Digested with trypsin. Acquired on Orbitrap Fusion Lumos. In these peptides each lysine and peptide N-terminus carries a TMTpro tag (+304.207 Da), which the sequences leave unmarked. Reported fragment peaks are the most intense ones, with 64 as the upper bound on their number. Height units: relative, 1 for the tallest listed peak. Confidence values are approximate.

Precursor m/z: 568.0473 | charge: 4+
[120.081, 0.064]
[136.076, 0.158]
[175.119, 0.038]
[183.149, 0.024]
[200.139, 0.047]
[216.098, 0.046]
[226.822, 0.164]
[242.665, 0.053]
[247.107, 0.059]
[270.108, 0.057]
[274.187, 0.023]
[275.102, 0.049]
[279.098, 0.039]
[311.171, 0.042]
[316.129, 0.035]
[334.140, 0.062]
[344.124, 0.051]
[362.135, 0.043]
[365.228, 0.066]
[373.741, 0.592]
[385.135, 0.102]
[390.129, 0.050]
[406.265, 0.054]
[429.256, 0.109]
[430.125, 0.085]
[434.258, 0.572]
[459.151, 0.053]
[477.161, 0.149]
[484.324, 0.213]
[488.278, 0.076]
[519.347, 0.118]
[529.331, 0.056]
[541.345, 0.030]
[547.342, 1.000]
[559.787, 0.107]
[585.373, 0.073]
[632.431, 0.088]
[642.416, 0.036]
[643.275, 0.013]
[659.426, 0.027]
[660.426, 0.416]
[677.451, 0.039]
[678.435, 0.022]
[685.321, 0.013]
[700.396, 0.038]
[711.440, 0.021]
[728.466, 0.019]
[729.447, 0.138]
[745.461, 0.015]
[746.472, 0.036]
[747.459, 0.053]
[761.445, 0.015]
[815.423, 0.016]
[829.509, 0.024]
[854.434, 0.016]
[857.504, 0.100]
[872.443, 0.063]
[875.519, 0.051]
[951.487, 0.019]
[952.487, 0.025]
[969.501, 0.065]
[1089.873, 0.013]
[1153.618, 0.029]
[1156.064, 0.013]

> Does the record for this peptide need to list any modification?
Negative.

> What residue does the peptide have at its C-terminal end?
R, that is, arginine.

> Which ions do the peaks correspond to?
175.119 is y1 +R, 274.187 is y2 +V, 484.324 is y4 +PI, 242.665 is y4++, 585.373 is y5 +T, 700.396 is y6 +D, 815.423 is y7 +D, 872.443 is y8 +G, 969.501 is y9 +P, 434.258 is b1 +E, 547.342 is b2 +L, 660.426 is b3 +L, 747.459 is b4 +S, 875.519 is b5 +Q, 1153.618 is b7 +YD, 854.434 is y8-H2O, 951.487 is y9-H2O, 529.331 is b2-H2O, 642.416 is b3-H2O, 729.447 is b4-H2O, 857.504 is b5-H2O, 406.265 is a1, 519.347 is a2, 632.431 is a3, 216.098 is SQ internal, 270.108 is PGD internal, 279.098 is YD internal, 385.135 is PGDD internal, 120.081 is imm F, 136.076 is imm Y

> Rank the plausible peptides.
#1 ELLSQYDFPGDDTPIVR: 99%

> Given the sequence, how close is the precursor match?
Theoretical m/z 568.0472; mass error +0.1 ppm.

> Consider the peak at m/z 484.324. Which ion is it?
Peak m/z 484.324 -> y4: the last 4 residues (PIVR), charge 1+.

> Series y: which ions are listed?
y1, y2, y4, y5, y6, y7, y8 and y9.